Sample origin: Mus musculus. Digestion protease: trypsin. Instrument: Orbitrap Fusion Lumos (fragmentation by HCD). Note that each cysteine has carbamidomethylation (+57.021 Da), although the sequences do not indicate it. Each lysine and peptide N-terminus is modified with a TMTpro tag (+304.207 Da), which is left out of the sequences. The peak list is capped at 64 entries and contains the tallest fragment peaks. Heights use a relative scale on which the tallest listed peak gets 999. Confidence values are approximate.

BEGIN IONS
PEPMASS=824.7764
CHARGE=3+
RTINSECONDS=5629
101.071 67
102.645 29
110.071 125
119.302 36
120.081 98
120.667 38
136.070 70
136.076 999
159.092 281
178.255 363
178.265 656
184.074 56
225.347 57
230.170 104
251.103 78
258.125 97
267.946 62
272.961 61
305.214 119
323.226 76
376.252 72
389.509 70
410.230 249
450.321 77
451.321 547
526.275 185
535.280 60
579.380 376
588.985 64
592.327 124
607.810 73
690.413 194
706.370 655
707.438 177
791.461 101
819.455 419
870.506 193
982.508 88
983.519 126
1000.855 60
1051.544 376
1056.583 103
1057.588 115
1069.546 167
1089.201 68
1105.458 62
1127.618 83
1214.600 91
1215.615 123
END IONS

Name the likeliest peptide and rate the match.
  ASENIYSYLAWYQQK (0.99)

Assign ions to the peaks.
mz,ion
451.321,y1+
579.380,y2+
707.438,y3+
870.506,y4+
1056.583,y5+
1127.618,y6+
376.252,b1+
592.327,b3+
706.370,b4+
819.455,b5+
1069.546,b7+
690.413,y3-NH3+
1051.544,b7-H2O+
1214.600,b8-H2O+
791.461,a5+
251.103,YS internal
258.125,AW internal
101.071,imm(Q)
136.076,imm(Y)
159.092,imm(W)
305.214,intact tag
1057.588,y5+ 13C

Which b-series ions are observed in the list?
b1, b3, b4, b5 and b7.

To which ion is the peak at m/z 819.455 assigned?
m/z 819.455: b5+, the first 5 residues (ASENI), charge 1+.

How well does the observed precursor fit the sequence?
By calculation the m/z is 824.7733, which means an error of +3.7 ppm.